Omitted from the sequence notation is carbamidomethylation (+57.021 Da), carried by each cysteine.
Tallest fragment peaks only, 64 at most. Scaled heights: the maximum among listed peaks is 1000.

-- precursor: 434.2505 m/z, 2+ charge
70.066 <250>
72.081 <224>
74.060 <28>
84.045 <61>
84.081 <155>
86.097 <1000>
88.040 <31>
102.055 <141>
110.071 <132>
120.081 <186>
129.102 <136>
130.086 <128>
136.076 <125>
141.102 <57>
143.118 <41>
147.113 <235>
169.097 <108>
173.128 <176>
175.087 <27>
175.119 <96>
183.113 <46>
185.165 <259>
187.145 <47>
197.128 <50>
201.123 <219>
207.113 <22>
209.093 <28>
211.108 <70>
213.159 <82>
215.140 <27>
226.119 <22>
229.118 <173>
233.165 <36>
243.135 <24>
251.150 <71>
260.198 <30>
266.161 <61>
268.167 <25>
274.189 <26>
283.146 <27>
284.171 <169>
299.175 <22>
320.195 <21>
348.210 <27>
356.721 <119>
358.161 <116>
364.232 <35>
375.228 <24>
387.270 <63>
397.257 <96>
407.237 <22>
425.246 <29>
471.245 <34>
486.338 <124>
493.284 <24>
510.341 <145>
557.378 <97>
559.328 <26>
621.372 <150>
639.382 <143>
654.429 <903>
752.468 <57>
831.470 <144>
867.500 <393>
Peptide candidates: {"[Formyl]-SLELLHK": "75%", "S[Formyl]LELLHK": "15%"}
The fragments leave the site open.
Fragment ions (best match): y1 = 147.113 | y2 = 284.171 | y3 = 397.257 | y4 = 510.341 | y5 = 639.382 | y5^2 = 320.195 | y6 = 752.468 | b2 = 229.118 | b3 = 358.161 | b4 = 471.245 | y1-H2O = 129.102 | y1-NH3 = 130.086 | y2-H2O = 266.161 | y5-H2O = 621.372 | b2-H2O = 211.108 | a1 = 88.040 | a2 = 201.123 | prec-H2O^2 = 425.246 | prec = 867.500 | int. LLH = 364.232 | immonium E-H2O = 84.045 | immonium K-NH3 = 84.081 | immonium L/I = 86.097 | immonium E = 102.055 | immonium H = 110.071

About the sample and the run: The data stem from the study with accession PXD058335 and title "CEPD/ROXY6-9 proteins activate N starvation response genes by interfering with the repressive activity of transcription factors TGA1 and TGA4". The sample derives from Arabidopsis thaliana. Recorded for this sample: strain: Col-0; material: root; treatment: biotin 150 µM, 1 h; extract: streptavidin pull-down of biotinylated proteins. Protein digestion was performed with trypsin. Which instrument? Q Exactive HF. Charge deconvolution was applied to those fragments whose charge was readable.